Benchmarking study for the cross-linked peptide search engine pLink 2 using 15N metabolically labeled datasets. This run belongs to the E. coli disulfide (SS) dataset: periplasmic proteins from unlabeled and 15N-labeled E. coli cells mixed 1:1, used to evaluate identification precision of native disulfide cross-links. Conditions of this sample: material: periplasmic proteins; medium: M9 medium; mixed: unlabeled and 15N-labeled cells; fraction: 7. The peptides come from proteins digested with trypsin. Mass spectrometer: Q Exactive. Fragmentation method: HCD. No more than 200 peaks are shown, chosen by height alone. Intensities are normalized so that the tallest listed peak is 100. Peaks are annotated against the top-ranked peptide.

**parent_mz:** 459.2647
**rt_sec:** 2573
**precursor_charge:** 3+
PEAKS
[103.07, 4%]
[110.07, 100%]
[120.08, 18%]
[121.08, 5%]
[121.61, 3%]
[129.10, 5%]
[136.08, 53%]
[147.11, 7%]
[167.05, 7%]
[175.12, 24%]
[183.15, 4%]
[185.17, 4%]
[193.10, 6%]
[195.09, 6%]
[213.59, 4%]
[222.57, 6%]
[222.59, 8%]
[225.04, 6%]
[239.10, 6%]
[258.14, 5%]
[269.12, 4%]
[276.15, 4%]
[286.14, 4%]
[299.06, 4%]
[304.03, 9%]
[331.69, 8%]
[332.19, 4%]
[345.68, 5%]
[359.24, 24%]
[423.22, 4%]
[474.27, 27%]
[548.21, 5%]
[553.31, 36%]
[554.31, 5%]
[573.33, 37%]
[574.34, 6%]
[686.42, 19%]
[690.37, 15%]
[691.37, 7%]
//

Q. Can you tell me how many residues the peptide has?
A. A total of 12 residues.

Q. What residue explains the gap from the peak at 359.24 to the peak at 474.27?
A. The residue matching the gap of 115.03 is aspartate (D), residue mass 115.03.

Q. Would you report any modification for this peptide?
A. No, none to report.

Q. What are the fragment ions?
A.
y1+ +R: 175.12
y3+ +AL: 359.24
y4+ +D: 474.27
y5+ +V: 573.33
y6+ +L: 686.42
b5+: 553.31
b6+ +H: 690.37
b6++: 345.68
b2-NH3+: 269.12
internal GH: 195.09
internal VDA: 286.14
immonium H: 110.07
b5+ 13C: 554.31
y5+ 13C: 574.34
b6+ 13C: 691.37

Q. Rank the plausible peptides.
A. ERPIGHLVDALR
Certainty: very high, 99%